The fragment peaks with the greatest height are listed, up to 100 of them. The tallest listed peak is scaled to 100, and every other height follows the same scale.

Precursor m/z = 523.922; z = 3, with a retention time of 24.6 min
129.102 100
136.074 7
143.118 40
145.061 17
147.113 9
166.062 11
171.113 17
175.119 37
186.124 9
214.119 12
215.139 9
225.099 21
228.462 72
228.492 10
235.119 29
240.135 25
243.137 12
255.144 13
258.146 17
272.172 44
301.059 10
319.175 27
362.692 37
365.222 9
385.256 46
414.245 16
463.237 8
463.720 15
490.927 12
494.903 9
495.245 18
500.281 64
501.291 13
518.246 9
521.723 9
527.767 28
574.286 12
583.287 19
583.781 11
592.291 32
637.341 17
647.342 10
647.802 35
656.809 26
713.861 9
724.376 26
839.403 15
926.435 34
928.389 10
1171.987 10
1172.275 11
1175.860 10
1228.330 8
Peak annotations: y1 +R 175.119; y2 +P 272.172; y3 +I 385.256; y4 +D 500.281; y5 +H 637.341; y5^2+ 319.175; y6 +S 724.376; y6^2+ 362.692; y7 +D 839.403; y8 +S 926.435; y8^2+ 463.720; y9^2+ +K 527.767; y10^2+ +E 592.291; y11^2+ +E 656.809; b2 +SG 145.061; b3 +L 258.146; y2-NH3 255.144; y10-H2O^2+ 583.287; y10-NH3^2+ 583.781; y11-H2O^2+ 647.802; b3-H2O 240.135; precursor-NH3^3+ 518.246; internal GL-CO 143.118; internal GL 171.113; internal SH 225.099
Candidate sequences:
* SGLEEKSDSHDIPR (99%)
Molecular formula: C64H104N20O26; Explained intensity: 59%; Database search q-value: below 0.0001; Protein match: Heme A synthase COX15 (COX15, Q7KZN9); Protein's organism: Homo sapiens; Observed mass: 1568.744 Da

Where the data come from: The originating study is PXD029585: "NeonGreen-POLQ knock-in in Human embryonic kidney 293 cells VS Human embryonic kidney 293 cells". Taxonomy: Homo sapiens. Sample conditions: strain: HEK-293T; material: nuclear extract; extract: mNeonGreen-Trap immunoprecipitation. Enzyme: trypsin. Instrument: Orbitrap Exploris 480; fragmentation: HCD.